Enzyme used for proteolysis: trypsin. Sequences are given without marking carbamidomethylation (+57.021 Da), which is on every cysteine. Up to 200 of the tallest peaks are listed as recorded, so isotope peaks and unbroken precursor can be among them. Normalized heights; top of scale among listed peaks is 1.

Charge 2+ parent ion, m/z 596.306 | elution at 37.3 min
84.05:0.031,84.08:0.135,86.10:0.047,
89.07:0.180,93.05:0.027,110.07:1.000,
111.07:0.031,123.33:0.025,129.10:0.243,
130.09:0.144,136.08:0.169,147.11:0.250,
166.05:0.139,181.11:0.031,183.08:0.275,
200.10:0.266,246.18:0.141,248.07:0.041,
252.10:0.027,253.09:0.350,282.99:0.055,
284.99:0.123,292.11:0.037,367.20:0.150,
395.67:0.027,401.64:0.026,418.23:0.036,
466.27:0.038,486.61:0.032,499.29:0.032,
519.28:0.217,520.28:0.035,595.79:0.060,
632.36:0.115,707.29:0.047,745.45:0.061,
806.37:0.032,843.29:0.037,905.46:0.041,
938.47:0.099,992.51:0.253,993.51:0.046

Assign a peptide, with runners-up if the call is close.
AQSCLITGDVK
Reliability: very strong
Lower-ranked matches: none close

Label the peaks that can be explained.
- 84.05: imm(Q-NH3)
- 84.08: imm(K-NH3)
- 86.10: imm(L/I)
- 129.10: y1-H2O+
- 130.09: y1-NH3+
- 147.11: y1+
- 183.08: b2-NH3+
- 200.10: b2+
- 246.18: y2+
- 418.23: y4+
- 519.28: y5+
- 520.28: y5+ M+1
- 632.36: y6+
- 745.45: y7+
- 992.51: y9+

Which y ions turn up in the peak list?
y1, y2, y4, y5, y6, y7 and y9.

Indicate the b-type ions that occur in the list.
b2.